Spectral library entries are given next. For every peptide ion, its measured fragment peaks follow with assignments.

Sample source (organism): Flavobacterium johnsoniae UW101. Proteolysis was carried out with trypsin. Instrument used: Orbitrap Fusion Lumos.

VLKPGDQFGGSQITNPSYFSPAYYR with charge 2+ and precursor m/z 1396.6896
175.119 / 10 [y1], 178.208 / 15, 185.165 / 9 [a2], 213.160 / 9 [b2], 229.455 / 8, 242.186 / 9 [int LK], 244.093 / 7 [int DQ], 270.109 / 11 [int PGD], 338.183 / 13 [y2], 398.168 / 13 [int PGDQ]
480.849 / 8, 669.337 / 41 [y5], 673.329 / 11, 730.354 / 9, 756.369 / 34 [y6], 801.974 / 10, 874.370 / 17, 903.436 / 27 [y7], 970.346 / 9, 987.453 / 14
1066.496 / 14 [y8], 1153.531 / 12 [y9], 1184.539 / 10, 1202.535 / 13, 1212.875 / 9, 1226.571 / 23 [y22^2+], 1227.068 / 39 [y22^2+ isotope], 1233.572 / 9, 1250.583 / 100 [y10], 1281.594 / 9
1291.115 / 34, 1364.623 / 30 [y11], 1465.673 / 49 [y12], 1578.758 / 12 [y13], 1579.758 / 16 [y13 isotope], 1850.871 / 11 [y16], 1851.870 / 14 [y16 isotope], 1907.894 / 22 [y17]
Certainty: 0.99

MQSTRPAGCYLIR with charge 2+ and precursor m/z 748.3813
136.076 / 8 [immonium Y], 149.074 / 15, 150.933 / 1, 156.113 / 4, 158.092 / 7 [y1-NH3], 173.353 / 1, 175.119 / 55 [y1], 189.087 / 3 [int ST], 199.181 / 1 [int LI-CO], 200.139 / 1
215.085 / 2, 227.176 / 2 [int LI], 232.112 / 2 [a2], 241.130 / 4, 243.080 / 6 [b2-NH3], 260.107 / 28 [b2], 271.177 / 9 [y2-NH3], 288.184 / 1, 288.203 / 5 [y2], 297.738 / 1
303.169 / 2, 328.162 / 3, 329.129 / 4 [b3-H2O], 330.111 / 2 [b3-NH3], 347.138 / 8 [b3], 370.379 / 1, 384.261 / 3 [y3-NH3], 430.176 / 4 [b4-H2O], 438.211 / 2, 439.192 / 3
446.739 / 3 [y8^2+], 464.198 / 2, 466.707 / 3 [b9^2+], 476.213 / 2, 492.191 / 2 [int PAGCY], 504.210 / 3, 516.275 / 2 [y9-NH3^2+], 524.789 / 4 [y9^2+], 525.231 / 2, 532.982 / 1
534.242 / 7, 548.240 / 6 [b10^2+], 564.268 / 1, 564.350 / 3 [y4], 569.253 / 2, 570.236 / 2, 575.313 / 4 [y10^2+], 576.293 / 4 [a5], 587.262 / 3 [b5-NH3], 590.784 / 4
599.403 / 2, 604.287 / 19 [b5], 604.781 / 4 [b11^2+], 618.830 / 4 [y11^2+], 636.817 / 2, 665.341 / 2, 665.842 / 2, 674.343 / 3 [y12-NH3^2+], 682.861 / 3 [y12^2+], 718.360 / 3
718.872 / 2, 721.855 / 2, 724.381 / 9 [y6], 726.371 / 7, 730.862 / 8, 731.875 / 5, 732.386 / 3, 733.372 / 5, 739.375 / 21 [precursor-H2O^2+], 739.873 / 24 [precursor-NH3^2+]
772.378 / 2 [b7], 795.419 / 6 [y7], 797.431 / 2, 836.368 / 2, 874.459 / 3, 875.451 / 4 [y8-NH3], 892.470 / 100 [y8], 915.374 / 2 [b9-NH3], 932.407 / 12 [b9], 949.451 / 4
1014.509 / 2, 1031.543 / 9 [y9-NH3], 1067.473 / 11 [a10], 1095.469 / 28 [b10], 1132.591 / 15 [y10-NH3], 1176.615 / 4, 1180.558 / 21 [a11], 1190.542 / 2 [b11-H2O], 1195.650 / 2, 1202.614 / 2
1203.596 / 2, 1208.553 / 37 [b11], 1219.622 / 46 [y11-NH3], 1226.575 / 2, 1293.642 / 41 [a12], 1321.473 / 3, 1321.636 / 27 [b12], 1330.656 / 4, 1339.648 / 9, 1348.683 / 2
Certainty: 0.99